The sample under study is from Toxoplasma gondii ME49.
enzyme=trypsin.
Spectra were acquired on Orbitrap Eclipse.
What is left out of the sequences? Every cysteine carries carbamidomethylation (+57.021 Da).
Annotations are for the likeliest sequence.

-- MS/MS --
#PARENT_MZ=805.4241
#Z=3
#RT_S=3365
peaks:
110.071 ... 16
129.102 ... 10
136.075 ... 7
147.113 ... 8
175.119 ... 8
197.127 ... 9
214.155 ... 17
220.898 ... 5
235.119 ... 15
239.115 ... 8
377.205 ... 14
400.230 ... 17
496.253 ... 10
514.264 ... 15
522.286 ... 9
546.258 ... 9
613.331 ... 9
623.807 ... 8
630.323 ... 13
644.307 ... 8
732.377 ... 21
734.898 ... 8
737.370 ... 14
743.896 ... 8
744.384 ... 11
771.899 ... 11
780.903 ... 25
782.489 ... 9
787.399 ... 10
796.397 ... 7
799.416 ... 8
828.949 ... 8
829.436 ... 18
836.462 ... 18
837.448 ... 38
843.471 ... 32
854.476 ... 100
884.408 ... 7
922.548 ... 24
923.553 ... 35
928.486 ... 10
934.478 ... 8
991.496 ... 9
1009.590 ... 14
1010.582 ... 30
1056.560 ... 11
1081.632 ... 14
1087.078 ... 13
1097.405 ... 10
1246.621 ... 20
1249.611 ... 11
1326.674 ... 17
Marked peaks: 854.476 = b7+, 837.448 = b7-NH3+, 780.903 = y14++, 732.377 = y13++, 836.462 = b7-H2O+, 829.436 = y7+, 1326.674 = y12+, 214.155 = a2+, 110.071 = Imm-H, 514.264 = y4+, 235.119 = int(PH), 377.205 = y3+, 1087.078 = y19++, 630.323 = b11++, 771.899 = y14-H2O++, 1056.560 = y9+, 496.253 = y4-H2O+, 928.486 = y8+, 129.102 = y1-H2O+, 828.949 = b15++, 799.416 = parent-H2O+++, 147.113 = y1+, 239.115 = int(HT), 734.898 = b13-H2O++, 743.896 = b13++
Assignment: QLLLDRDPHGNVQVAMIHTEK, 98%
Elemental formula: C104H172N32O32S | Calculated mass: 2413.2536 Da | Precursor mass error: -1.3 ppm | Intensity explained: 55% | Cleavages seen: 12 of 20 | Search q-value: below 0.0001 | Source protein: Pyrophosphate--fructose 6-phosphate 1-phosphotransferase (PFKII, A0A125YKV6) | Position in protein: 418-438 | Measured neutral mass: 2413.250 Da